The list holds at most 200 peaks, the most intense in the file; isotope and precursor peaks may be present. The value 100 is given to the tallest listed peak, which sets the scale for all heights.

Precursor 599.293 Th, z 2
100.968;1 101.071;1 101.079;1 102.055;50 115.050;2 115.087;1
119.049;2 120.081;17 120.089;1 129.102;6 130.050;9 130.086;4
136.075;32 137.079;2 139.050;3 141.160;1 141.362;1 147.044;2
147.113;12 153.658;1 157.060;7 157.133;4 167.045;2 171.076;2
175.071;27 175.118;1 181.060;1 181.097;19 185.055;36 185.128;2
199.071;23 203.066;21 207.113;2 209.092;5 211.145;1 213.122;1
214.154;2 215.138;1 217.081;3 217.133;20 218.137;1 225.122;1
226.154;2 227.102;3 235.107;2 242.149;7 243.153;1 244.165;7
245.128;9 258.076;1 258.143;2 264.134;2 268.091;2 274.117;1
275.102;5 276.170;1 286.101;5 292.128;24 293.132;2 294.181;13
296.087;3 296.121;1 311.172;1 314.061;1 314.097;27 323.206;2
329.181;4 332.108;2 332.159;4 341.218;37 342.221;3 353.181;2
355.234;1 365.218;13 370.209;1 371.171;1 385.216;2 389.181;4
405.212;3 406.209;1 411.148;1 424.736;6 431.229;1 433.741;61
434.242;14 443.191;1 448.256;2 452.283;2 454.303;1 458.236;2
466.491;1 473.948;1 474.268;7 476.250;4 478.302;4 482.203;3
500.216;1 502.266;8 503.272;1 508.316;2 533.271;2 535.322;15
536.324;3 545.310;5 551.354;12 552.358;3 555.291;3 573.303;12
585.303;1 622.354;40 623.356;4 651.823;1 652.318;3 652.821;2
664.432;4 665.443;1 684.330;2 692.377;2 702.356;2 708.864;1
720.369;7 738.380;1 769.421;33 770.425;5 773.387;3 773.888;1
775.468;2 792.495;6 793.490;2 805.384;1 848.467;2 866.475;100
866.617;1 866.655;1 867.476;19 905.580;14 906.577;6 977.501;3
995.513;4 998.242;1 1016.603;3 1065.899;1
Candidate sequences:
#1 DSEPFSGLAFK - 99%
Theoretical neutral mass: 1196.5714 Da; Explained intensity: 67%; Backbone bonds with an ion: 9 of 10; Protein: Elongation factor G, chloroplastic (AXG93_4577s1040, A0A176W5Y1); Organism: Marchantia polymorpha; Neutral mass: 1196.571 Da; Residues the ladder does not order: D1-S2
Peaks accounted for: 147.11 [y1 +K], 294.18 [y2 +F], 365.22 [y3 +A], 478.30 [y4 +L], 535.32 [y5 +G], 622.35 [y6 +S], 769.42 [y7 +F], 385.22 [y7²⁺], 866.48 [y8 +P], 433.74 [y8²⁺], 995.51 [y9 +E], 203.07 [b2 +DS], 332.11 [b3 +E], 129.10 [y1-H2O], 130.09 [y1-NH3], 276.17 [y2-H2O], 848.47 [y8-H2O], 424.74 [y8-H2O²⁺], 977.50 [y9-H2O], 185.06 [b2-H2O], 314.10 [b3-H2O], 411.15 [b4-H2O], 175.07 [a2], 157.13 [int LA-CO], 185.13 [int LA], 199.07 [int SE-H2O], 207.11 [int FS-CO], 209.09 [int EP-H2O], 217.08 [int SE], 217.13 [int PF-CO], 227.10 [int EP], 235.11 [int FS], 242.15 [int GLA], 245.13 [int PF], 258.14 [int SGL], 329.18 [int SGLA], 332.16 [int PFS], 389.18 [int PFSG], 502.27 [int PFSGL], 573.30 [int PFSGLA], 102.06 [imm E], 120.08 [imm F], 218.14 [int PF-CO M+1], 243.15 [int GLA M+1], 434.24 [y8²⁺ M+1], 503.27 [int PFSGL M+1], 536.32 [y5 M+1], 623.36 [y6 M+1], 770.43 [y7 M+1], 867.48 [y8 M+1]
Likely also present: YQIQIPLPPK, 2+, precursor 598.86. Ions: 244.17 [y2], 292.13 [b2], 341.22 [y3], 405.21 [b3], 454.30 [y4], 533.27 [b4], 551.35 [y5], 792.50 [y7], 905.58 [y8]

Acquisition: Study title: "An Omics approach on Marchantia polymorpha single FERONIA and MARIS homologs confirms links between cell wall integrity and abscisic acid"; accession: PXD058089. The sample comes from Marchantia polymorpha. Sample details: run type: fraction series; material: thallus with rhizoids; pooled conditions: Tak-1, Tak-2, Mpfer-1, Mpmri-1; extract: strong cation exchange fractionation; fraction: SCX fraction 5. Proteolysis was carried out with trypsin. Tandem mass spectra were obtained on Q Exactive Plus by means of HCD fragmentation.